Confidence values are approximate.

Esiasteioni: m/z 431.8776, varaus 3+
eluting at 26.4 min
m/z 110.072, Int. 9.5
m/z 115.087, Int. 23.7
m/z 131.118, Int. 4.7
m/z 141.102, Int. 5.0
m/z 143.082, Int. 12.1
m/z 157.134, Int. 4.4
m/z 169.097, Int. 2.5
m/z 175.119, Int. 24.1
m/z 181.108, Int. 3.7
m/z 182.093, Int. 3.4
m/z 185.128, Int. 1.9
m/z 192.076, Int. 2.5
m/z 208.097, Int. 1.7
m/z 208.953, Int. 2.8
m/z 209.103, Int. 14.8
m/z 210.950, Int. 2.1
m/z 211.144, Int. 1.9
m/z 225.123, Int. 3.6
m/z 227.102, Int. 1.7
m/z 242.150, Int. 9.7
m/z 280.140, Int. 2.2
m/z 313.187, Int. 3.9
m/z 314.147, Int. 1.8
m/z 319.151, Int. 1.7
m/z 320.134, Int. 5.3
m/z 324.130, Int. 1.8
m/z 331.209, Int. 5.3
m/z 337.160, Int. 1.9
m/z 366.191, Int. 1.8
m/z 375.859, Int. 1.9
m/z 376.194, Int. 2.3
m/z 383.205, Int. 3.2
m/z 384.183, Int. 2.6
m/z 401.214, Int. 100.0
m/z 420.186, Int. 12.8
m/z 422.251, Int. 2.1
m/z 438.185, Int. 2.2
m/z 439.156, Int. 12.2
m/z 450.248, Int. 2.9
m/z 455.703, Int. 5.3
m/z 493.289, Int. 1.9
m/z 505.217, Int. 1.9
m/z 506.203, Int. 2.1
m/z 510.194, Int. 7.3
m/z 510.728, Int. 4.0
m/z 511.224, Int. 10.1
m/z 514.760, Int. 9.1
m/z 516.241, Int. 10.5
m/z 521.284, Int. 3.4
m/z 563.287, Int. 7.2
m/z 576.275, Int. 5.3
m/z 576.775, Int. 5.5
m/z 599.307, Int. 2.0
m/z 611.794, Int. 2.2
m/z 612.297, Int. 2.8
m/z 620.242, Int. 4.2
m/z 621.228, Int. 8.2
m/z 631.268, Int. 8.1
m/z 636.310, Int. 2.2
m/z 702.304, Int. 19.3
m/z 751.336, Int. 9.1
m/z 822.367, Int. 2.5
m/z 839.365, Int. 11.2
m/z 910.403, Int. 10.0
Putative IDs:
- AALQAHADDPER 99%
PTMs: none
Precursor error: +0.0 ppm
Intensity explained: 74%
Bond coverage: 9 of 11
Observed mass: 1292.611 Da
Annotated peaks:
m/z 110.072, Int. 9.5 H immonium
m/z 115.087, Int. 23.7 a2
m/z 131.118, Int. 4.7 n/a
m/z 141.102, Int. 5.0 n/a
m/z 143.082, Int. 12.1 b2
m/z 157.134, Int. 4.4 internal AL-CO
m/z 169.097, Int. 2.5 n/a
m/z 175.119, Int. 24.1 y1
m/z 181.108, Int. 3.7 internal AH-CO
m/z 182.093, Int. 3.4 n/a
m/z 185.128, Int. 1.9 internal AL
m/z 192.076, Int. 2.5 n/a
m/z 208.097, Int. 1.7 n/a
m/z 208.953, Int. 2.8 n/a
m/z 209.103, Int. 14.8 internal AH
m/z 210.950, Int. 2.1 n/a
m/z 211.144, Int. 1.9 n/a
m/z 225.123, Int. 3.6 n/a
m/z 227.102, Int. 1.7 internal PE
m/z 242.150, Int. 9.7 internal LQ
m/z 280.140, Int. 2.2 internal AHA
m/z 313.187, Int. 3.9 internal ALQ
m/z 314.147, Int. 1.8 n/a
m/z 319.151, Int. 1.7 n/a
m/z 320.134, Int. 5.3 n/a
m/z 324.130, Int. 1.8 internal HAD
m/z 331.209, Int. 5.3 n/a
m/z 337.160, Int. 1.9 internal QAH
m/z 366.191, Int. 1.8 n/a
m/z 375.859, Int. 1.9 n/a
m/z 376.194, Int. 2.3 n/a
m/z 383.205, Int. 3.2 y3-H2O
m/z 384.183, Int. 2.6 n/a
m/z 401.214, Int. 100.0 y3
m/z 420.186, Int. 12.8 y7++
m/z 422.251, Int. 2.1 n/a
m/z 438.185, Int. 2.2 n/a
m/z 439.156, Int. 12.2 internal HADD
m/z 450.248, Int. 2.9 internal LQAH
m/z 455.703, Int. 5.3 y8++
m/z 493.289, Int. 1.9 n/a
m/z 505.217, Int. 1.9 n/a
m/z 506.203, Int. 2.1 n/a
m/z 510.194, Int. 7.3 n/a
m/z 510.728, Int. 4.0 y9-H2O++
m/z 511.224, Int. 10.1 y9-NH3++
m/z 514.760, Int. 9.1 n/a
m/z 516.241, Int. 10.5 y4
m/z 521.284, Int. 3.4 n/a
m/z 563.287, Int. 7.2 n/a
m/z 576.275, Int. 5.3 y10++
m/z 576.775, Int. 5.5 y10++ isotope
m/z 599.307, Int. 2.0 n/a
m/z 611.794, Int. 2.2 y11++
m/z 612.297, Int. 2.8 y11++ isotope
m/z 620.242, Int. 4.2 n/a
m/z 621.228, Int. 8.2 n/a
m/z 631.268, Int. 8.1 y5
m/z 636.310, Int. 2.2 n/a
m/z 702.304, Int. 19.3 y6
m/z 751.336, Int. 9.1 n/a
m/z 822.367, Int. 2.5 n/a
m/z 839.365, Int. 11.2 y7
m/z 910.403, Int. 10.0 y8

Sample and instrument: Origin (species): Homo sapiens. Which fragmentation method? HCD.